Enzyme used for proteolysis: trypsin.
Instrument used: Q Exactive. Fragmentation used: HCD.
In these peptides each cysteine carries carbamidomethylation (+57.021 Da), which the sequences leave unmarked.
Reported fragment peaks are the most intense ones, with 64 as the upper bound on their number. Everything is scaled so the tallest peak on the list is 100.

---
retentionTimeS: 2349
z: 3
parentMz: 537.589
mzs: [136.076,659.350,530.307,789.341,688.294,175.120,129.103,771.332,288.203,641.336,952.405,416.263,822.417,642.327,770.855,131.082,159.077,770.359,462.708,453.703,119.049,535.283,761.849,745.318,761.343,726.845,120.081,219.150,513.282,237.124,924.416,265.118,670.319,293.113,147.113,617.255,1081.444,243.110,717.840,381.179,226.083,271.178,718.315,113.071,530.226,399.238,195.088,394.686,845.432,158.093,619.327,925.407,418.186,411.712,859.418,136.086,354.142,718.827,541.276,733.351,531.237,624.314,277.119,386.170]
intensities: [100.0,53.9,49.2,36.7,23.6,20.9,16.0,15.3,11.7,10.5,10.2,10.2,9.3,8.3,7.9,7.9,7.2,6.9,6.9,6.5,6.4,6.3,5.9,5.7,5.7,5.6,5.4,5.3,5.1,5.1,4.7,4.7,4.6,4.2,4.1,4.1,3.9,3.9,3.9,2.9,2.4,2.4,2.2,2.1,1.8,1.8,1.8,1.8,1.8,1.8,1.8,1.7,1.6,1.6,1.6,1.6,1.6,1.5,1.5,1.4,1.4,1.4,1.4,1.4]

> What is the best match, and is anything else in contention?
1. ASEREDTYENQIR - 99%

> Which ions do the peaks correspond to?
a2: 131.082
immonium Y: 136.076
y1-NH3: 158.093
b2: 159.077
y1: 175.120
int. TY-CO: 237.124
int. NQ: 243.110
int. TY: 265.118
y2-NH3: 271.178
y2: 288.203
int. YE: 293.113
b7-H2O++: 386.170
y3-NH3: 399.238
y6++: 411.712
y3: 416.263
y4-NH3: 513.282
int. ERED: 530.226
y4: 530.307
y5-H2O: 641.336
y5-NH3: 642.327
y5: 659.350
b6: 688.294
y11-H2O++: 717.840
b12++: 718.827
y11++: 726.845
a7: 761.343
y12-NH3++: 761.849
y12++: 770.359
y12++ isotope: 770.855
b7-H2O: 771.332
b7: 789.341
y6: 822.417
a8: 924.416
b8: 952.405
b9: 1081.444